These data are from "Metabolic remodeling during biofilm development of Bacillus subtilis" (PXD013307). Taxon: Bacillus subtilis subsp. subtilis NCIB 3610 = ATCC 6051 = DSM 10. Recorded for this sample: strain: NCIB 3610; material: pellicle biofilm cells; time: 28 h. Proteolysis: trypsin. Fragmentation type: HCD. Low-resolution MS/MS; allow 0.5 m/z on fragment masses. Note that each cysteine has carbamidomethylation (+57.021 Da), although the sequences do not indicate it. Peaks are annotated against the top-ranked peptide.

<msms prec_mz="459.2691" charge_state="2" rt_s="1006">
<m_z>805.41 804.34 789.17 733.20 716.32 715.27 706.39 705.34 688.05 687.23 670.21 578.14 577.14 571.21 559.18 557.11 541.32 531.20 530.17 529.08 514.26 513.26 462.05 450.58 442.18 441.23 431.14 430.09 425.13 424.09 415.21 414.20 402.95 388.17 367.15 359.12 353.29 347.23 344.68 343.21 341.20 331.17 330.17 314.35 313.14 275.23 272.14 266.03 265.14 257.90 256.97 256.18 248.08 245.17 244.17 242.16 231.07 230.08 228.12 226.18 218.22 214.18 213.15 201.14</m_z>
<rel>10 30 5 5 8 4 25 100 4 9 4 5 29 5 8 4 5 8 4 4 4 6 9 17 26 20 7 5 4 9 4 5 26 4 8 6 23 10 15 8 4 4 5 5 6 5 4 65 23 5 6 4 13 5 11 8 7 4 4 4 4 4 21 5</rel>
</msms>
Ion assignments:
213.15,b2
230.08,y2-H2O
231.07,y2-NH3
248.08,y2
313.14,a3
330.17,y3-NH3
341.20,b3
347.23,y3
353.29,y6^2
402.95,y7^2
462.05,y4
559.18,y5-H2O
571.21,b5
577.14,y5
578.14,y5 13C
670.21,b6
687.23,y6-H2O
688.05,y6-H2O 13C
705.34,y6
706.39,y6 13C
804.34,y7
805.41,y7 13C
Possible sequences:
1. IVKDDVTK	near certain
Modified residues: none | Molecular formula: C40H72N10O14 | Calculated mass: 916.5229 Da | Explained intensity: 50% | Bonds covered: 6 of 7 | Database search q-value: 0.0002 | Source protein: Dihydrolipoyllysine-residue acetyltransferase component of acetoin cleaving system (acoC, O31550) | Position in protein: 146-153 | Taxon: Bacillus subtilis | Neutral mass: 916.524 Da | Residues the ladder does not order: T7-K8